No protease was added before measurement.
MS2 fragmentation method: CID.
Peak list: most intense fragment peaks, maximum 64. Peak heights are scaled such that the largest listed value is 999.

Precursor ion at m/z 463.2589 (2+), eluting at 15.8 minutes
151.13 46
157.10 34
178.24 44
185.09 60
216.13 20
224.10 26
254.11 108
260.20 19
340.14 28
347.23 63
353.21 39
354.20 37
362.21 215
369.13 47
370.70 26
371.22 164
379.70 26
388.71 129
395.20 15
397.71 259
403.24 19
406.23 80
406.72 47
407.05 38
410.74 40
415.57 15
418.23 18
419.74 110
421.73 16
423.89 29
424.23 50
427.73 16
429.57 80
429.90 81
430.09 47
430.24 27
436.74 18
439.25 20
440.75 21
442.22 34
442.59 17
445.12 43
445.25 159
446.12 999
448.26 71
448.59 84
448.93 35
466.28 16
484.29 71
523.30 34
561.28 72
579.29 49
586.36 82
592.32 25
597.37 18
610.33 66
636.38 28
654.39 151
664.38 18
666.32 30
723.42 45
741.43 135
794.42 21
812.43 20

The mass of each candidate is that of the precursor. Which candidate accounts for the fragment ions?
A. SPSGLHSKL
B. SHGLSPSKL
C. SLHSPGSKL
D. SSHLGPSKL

The answer is A, SPSGLHSKL.

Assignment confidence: high, 99%
Explained peaks:
397.71 b8 2+
362.21 y7-H2O 2+
371.22 y7 2+
654.39 y6
741.43 y7
388.71 b8-H2O 2+
419.74 y8 2+
254.11 b3-H2O
561.28 b6-H2O
484.29 y4
347.23 y3
185.09 b2
579.29 b6
723.42 y7-H2O
410.74 y8-H2O 2+
157.10 a2
442.22 b5
666.32 b7
636.38 y6-H2O
794.42 b8
216.13 int(SK)
260.20 y2
597.37 y5
466.28 y4-H2O
395.20 int(SGLH)